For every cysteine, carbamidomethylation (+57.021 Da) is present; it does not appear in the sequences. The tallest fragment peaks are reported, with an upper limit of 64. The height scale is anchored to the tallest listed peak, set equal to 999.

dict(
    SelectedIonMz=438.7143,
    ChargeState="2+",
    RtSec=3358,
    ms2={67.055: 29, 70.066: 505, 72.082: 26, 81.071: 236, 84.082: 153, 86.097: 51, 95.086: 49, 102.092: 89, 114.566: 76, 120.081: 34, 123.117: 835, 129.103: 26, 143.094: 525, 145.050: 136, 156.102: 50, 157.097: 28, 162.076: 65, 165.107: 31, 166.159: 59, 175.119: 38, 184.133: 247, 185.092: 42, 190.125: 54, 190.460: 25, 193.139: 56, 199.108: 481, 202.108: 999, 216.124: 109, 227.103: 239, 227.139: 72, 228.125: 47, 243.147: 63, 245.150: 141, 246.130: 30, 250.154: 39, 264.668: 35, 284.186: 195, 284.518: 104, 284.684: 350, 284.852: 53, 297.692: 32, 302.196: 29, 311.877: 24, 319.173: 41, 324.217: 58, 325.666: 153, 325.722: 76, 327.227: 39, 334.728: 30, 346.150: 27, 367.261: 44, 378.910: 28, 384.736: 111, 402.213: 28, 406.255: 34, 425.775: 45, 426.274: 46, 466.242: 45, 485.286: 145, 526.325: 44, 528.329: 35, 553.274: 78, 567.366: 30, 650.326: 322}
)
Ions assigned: 175.12 y1, 319.17 y3, 466.24 y4, 553.27 y5, 650.33 y6, 325.67 y6++, 227.10 b2, 199.11 a2, 70.07 immonium P, 120.08 immonium F
Shortlist:
1. PEPSFGSR, probability 0.70
Observed mass: 875.414 Da

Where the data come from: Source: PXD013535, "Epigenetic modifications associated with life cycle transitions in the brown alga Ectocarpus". The sample under study is from Ectocarpus siliculosus. Digestion was done with trypsin. Fragmentation: HCD; instrument: Q Exactive HF-X.